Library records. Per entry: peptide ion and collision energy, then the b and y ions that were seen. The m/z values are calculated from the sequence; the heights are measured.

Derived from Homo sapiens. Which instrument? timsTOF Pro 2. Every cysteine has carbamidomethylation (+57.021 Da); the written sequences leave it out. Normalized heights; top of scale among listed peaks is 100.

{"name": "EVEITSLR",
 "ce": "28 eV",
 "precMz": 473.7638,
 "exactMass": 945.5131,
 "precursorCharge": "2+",
 "mz": [288.203, 358.161, 375.235, 476.283, 589.367, 718.409, 817.478],
 "intensity": [27, 9, 21, 100, 46, 40, 4],
 "label": ["y2", "b3", "y3", "y4", "y5", "y6", "y7"]}

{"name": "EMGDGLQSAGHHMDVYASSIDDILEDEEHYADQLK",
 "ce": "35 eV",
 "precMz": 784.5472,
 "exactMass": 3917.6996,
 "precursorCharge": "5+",
 "mz": [388.255, 503.282, 574.320, 624.281, 688.802, 733.793, 745.344, 783.327, 801.886, 864.859, 900.377, 916.913, 943.893, 946.393, 973.455, 987.409, 1003.484, 1016.971, 1060.487, 1096.005, 1158.978, 1220.511, 1247.554, 1489.681],
 "intensity": [58, 60, 73, 100, 60, 73, 75, 36, 85, 34, 58, 75, 49, 15, 64, 49, 81, 19, 43, 60, 33, 37, 16, 31],
 "label": ["y3", "y4", "y5", "y10 2+", "y11 2+", "b14 2+", "y12 2+", "b15 2+", "y13 2+", "b16 2+", "b17 2+", "y15 2+", "b18 2+", "b10", "y16 2+", "b19 2+", "y8", "y17 2+", "y18 2+", "y19 2+", "b22 2+", "b12", "y10", "y12"]}

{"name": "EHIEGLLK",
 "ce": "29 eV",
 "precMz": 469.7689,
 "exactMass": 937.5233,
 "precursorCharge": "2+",
 "mz": [260.197, 267.109, 373.281, 380.193, 430.302, 509.235, 559.345, 566.257, 672.429, 679.341, 792.425, 809.488],
 "intensity": [64, 100, 42, 26, 8, 8, 61, 58, 61, 58, 8, 27],
 "label": ["y2", "b2", "y3", "b3", "y4", "b4", "y5", "b5", "y6", "b6", "b7", "y7"]}

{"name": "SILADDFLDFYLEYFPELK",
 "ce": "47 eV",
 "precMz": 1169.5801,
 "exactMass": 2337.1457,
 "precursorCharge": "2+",
 "mz": [260.197, 314.207, 385.245, 389.239, 486.292, 500.271, 615.298, 633.361, 762.367, 796.424, 875.451, 925.467, 990.478, 1038.551, 1137.546, 1201.614, 1300.610, 1463.709],
 "intensity": [10, 23, 23, 7, 100, 20, 38, 52, 25, 29, 3, 8, 6, 32, 10, 9, 8, 6],
 "label": ["y2", "b3", "b4", "y3", "y4", "b5", "b6", "y5", "b7", "y6", "b8", "y7", "b9", "y8", "b10", "y9", "b11", "y11"]}

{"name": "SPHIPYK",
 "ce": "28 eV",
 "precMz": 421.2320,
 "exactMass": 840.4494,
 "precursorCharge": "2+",
 "mz": [310.176, 322.151, 407.229, 435.235, 520.313, 532.288, 657.372, 695.351],
 "intensity": [43, 85, 100, 48, 66, 28, 39, 25],
 "label": ["y2", "b3", "y3", "b4", "y4", "b5", "y5", "b6"]}

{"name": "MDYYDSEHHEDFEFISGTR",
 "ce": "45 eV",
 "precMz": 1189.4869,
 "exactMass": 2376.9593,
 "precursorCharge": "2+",
 "mz": [420.220, 680.373, 688.228, 956.484, 1041.362, 1337.612],
 "intensity": [48, 62, 46, 21, 100, 25],
 "label": ["y4", "y6", "b5", "y8", "b8", "y11"]}

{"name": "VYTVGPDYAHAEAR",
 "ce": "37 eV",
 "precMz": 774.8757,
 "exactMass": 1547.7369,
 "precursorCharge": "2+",
 "mz": [364.187, 446.236, 654.332, 817.395, 1185.565],
 "intensity": [96, 21, 75, 100, 43],
 "label": ["b3", "y4", "y6", "y7", "y11"]}

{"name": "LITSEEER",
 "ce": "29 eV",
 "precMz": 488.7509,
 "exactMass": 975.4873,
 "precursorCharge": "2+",
 "mz": [227.175, 304.162, 433.204, 544.298, 562.247, 649.279, 750.326, 863.411],
 "intensity": [36, 27, 6, 20, 33, 50, 100, 6],
 "label": ["b2", "y2", "y3", "b5", "y4", "y5", "y6", "y7"]}

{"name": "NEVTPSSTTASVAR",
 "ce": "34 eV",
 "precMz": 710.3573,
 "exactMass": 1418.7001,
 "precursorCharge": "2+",
 "mz": [244.093, 343.161, 432.257, 444.209, 604.341, 705.389, 792.421, 816.373, 879.453, 976.506, 1077.553],
 "intensity": [76, 94, 26, 100, 26, 29, 28, 15, 52, 83, 28],
 "label": ["b2", "b3", "y4", "b4", "y6", "y7", "y8", "b8", "y9", "y10", "y11"]}

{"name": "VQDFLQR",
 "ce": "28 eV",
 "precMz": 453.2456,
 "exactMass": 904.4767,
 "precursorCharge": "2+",
 "mz": [303.178, 343.161, 416.262, 563.330, 678.357],
 "intensity": [55, 100, 50, 64, 82],
 "label": ["y2", "b3", "y3", "y4", "y5"]}

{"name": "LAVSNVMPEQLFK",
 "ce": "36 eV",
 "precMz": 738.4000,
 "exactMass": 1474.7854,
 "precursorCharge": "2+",
 "mz": [284.197, 371.229, 407.265, 485.272, 535.324, 584.340, 664.366, 715.381, 761.419, 892.460, 991.528, 1105.571, 1192.603, 1291.672],
 "intensity": [32, 20, 12, 44, 9, 27, 19, 42, 53, 100, 41, 20, 38, 11],
 "label": ["b3", "b4", "y3", "b5", "y4", "b6", "y5", "b7", "y6", "y7", "y8", "y9", "y10", "y11"]}